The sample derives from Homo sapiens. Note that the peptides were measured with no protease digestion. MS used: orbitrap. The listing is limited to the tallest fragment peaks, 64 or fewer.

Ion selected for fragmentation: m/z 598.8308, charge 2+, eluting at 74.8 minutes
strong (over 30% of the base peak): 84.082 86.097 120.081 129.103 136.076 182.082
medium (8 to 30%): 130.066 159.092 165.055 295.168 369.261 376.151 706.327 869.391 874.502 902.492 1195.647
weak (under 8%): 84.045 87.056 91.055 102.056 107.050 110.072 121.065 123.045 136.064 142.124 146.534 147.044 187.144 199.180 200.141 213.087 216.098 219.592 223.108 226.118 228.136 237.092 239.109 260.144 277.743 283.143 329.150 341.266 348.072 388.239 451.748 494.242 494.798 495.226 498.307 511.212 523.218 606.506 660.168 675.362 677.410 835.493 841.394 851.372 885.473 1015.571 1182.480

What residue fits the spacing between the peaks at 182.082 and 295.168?
The difference is 113.086, which corresponds to leucine or isoleucine (L/I), residue mass 113.084.

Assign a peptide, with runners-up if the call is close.
KMKWTNLLY (98%)

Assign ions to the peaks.
imm. Y (136.076) | imm. L/I (86.097) | y1 (182.082) | imm. K-NH3 (84.082) | b7 (902.492) | imm. W (159.092) | a7 (874.502) | y2 (295.168) | b2 (260.144) | TN internal (216.098) | NL-CO internal (200.141) | b8 (1015.571) | b7-NH3 (885.473) | imm. N (87.056) | b5 (675.362) | b7^2 (451.748) | b3 (388.239) | NL internal (228.136)